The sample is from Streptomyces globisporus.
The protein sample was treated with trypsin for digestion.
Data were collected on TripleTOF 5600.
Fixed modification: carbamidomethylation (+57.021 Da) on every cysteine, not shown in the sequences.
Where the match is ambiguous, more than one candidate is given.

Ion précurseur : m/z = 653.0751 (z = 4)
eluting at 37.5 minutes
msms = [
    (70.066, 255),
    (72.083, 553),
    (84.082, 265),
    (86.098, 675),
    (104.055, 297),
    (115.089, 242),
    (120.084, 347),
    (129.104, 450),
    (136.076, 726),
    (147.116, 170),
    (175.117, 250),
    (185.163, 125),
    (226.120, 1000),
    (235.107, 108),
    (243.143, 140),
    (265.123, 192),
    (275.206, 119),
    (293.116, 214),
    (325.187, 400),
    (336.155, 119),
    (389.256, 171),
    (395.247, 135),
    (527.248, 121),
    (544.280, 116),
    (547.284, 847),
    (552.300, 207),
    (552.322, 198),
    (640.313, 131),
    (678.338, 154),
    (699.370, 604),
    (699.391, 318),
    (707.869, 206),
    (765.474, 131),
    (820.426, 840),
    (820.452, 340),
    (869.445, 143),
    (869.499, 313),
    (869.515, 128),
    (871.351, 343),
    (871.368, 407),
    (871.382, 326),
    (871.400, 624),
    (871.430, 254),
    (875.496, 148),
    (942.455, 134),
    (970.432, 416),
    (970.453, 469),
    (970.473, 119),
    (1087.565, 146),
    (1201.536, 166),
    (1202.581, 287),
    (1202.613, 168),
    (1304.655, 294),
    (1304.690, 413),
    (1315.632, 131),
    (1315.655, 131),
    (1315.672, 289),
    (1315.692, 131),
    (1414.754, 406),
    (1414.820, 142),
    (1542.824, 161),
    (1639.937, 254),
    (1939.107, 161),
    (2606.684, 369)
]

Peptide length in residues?
Residue count: 22.

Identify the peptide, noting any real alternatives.
  YEDKTYAVPQVIDSMGIFYNKK [0.99]

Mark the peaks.
70.066 P immonium | 72.083 V immonium | 84.082 K-17 immonium | 86.098 L/I immonium | 104.055 M immonium | 129.104 y1-18 | 136.076 Y immonium | 226.120 internal PQ | 235.107 internal YA | 265.123 a2 | 275.206 y2 | 293.116 b2 | 325.187 internal VPQ | 336.155 internal TYA | 389.256 y3 | 544.280 y9(2+) | 547.284 y14(3+) | 552.322 y4 | 699.370 y12-17(2+) | 699.391 y5 | 707.869 y12(2+) | 820.426 y14(2+) | 869.499 y7 | 871.382 b7 | 942.455 a8 | 970.453 b8 | 1087.565 y9 | 1202.581 y10 | 1315.672 y11 | 1414.754 y12 | 1542.824 y13

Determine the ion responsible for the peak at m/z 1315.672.
m/z: 1315.672 | Ion: y11 | Description: the last 11 residues (IDSMGIFYNKK), charge 1+

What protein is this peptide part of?
Extracellular solute-binding protein (D3105_20655, A0A423UWS5), residues 140 to 161 (other genes whose proteins hold it: 1).

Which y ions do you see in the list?
y2, y3, y4, y5, y7, y9, y10, y11, y12, y13 and y14.

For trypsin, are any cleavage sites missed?
Missed cleavages: 2; C-terminal to K4 and K21.